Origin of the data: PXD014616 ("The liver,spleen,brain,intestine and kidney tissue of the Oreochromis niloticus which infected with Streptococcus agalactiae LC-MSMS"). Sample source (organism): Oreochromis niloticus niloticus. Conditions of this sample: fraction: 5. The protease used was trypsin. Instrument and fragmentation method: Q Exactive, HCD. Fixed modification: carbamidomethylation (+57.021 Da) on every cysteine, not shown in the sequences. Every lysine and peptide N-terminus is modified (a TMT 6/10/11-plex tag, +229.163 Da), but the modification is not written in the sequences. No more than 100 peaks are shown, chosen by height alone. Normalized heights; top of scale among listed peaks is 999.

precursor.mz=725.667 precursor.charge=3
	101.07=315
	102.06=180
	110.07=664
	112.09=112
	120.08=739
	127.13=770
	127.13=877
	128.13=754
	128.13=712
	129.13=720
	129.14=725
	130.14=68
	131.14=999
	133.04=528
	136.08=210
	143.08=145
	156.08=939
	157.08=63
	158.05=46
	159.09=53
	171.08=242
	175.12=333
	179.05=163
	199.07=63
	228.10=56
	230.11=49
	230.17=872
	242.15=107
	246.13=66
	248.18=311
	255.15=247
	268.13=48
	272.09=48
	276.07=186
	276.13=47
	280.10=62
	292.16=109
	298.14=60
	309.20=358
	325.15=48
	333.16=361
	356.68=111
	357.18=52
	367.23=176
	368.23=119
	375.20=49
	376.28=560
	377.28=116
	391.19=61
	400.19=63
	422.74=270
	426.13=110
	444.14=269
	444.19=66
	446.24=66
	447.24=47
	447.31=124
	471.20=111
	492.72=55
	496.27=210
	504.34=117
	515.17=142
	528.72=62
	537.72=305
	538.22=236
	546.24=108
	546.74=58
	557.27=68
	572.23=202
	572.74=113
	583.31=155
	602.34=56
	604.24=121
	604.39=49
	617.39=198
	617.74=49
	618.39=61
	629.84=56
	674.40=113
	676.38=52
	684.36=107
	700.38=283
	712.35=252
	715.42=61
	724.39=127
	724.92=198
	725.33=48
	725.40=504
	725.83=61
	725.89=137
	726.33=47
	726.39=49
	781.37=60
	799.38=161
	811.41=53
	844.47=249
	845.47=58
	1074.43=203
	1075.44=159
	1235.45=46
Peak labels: 101.07 -> imm(Q), 102.06 -> imm(E), 110.07 -> imm(H), 120.08 -> imm(F), 127.13 -> tag reporter, 127.13 -> tag reporter, 128.13 -> tag reporter, 128.13 -> tag reporter, 129.13 -> tag reporter, 129.14 -> tag reporter, 130.14 -> tag reporter, 131.14 -> tag reporter, 133.04 -> imm(C(cam)), 156.08 -> y(1), 157.08 -> y(1) 13C, 230.17 -> cleaved tag, 255.15 -> y(2), 292.16 -> b(3)²⁺, 333.16 -> int. QGF, 356.68 -> b(4)²⁺, 357.18 -> b(4)²⁺ 13C, 367.23 -> b(1), 391.19 -> b(5)-H2O²⁺, 400.19 -> b(5)²⁺, 446.24 -> int. LQGF, 471.20 -> b(6)-H2O²⁺, 496.27 -> b(2), 528.72 -> b(7)-H2O²⁺, 537.72 -> b(7)²⁺, 538.22 -> b(7)²⁺ 13C, 583.31 -> b(3), 617.74 -> b(8)²⁺, 684.36 -> a(4), 700.38 -> y(6), 712.35 -> b(4), 781.37 -> b(5)-H2O, 799.38 -> b(5), 811.41 -> y(7)-NH3, 1074.43 -> b(7), 1075.44 -> b(7) 13C
Likeliest peptide: HESESCDCLQGFQLVH 99%
Modifications: only the fixed ones; Molecular formula: C88[13C]4H140N25[15N]O31S2; Matched intensity: 64%; Cleavages seen: 10 of 15; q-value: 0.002; Species: Oreochromis niloticus; Specificity: one end was not made by the enzyme; Residues whose order the peaks leave open: C6-D7, L9-Q10, G11-L14